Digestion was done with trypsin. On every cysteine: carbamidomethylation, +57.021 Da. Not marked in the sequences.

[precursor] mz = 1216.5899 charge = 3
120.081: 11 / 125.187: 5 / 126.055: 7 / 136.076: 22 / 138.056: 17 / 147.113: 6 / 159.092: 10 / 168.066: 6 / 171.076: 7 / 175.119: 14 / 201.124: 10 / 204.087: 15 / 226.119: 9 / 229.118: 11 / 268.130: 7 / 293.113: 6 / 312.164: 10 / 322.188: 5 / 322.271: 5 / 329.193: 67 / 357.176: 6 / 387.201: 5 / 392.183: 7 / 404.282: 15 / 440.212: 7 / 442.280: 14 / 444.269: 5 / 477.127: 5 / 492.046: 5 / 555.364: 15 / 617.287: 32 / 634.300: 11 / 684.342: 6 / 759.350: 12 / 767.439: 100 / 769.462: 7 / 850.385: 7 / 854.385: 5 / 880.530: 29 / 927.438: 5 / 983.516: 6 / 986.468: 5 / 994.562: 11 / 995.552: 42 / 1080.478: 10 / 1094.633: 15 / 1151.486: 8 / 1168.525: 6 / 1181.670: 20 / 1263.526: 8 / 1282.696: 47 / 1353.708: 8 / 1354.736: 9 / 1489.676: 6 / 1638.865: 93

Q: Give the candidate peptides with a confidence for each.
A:
* VEYELSEEGDEPQYLDLPSTATSVN[Deamidated]IPDLLPGR - very strong, 99%

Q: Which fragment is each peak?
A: immonium Y at 136.08, y1 at 175.12, a2 at 201.12, internal PQ at 226.12, b2 at 229.12, internal EY at 293.11, y3-NH3 at 312.16, y3 at 329.19, internal PSTA at 357.18, b3 at 392.18, y4 at 442.28, y5 at 555.36, b5 at 634.30, y7 at 767.44, b7 at 850.39, y8 at 880.53, y9 at 995.55, y10 at 1094.63, b10 at 1151.49, y11 at 1181.67, y12 at 1282.70, y16 at 1638.87

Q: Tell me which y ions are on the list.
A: y1, y3, y4, y5, y7, y8, y9, y10, y11, y12 and y16.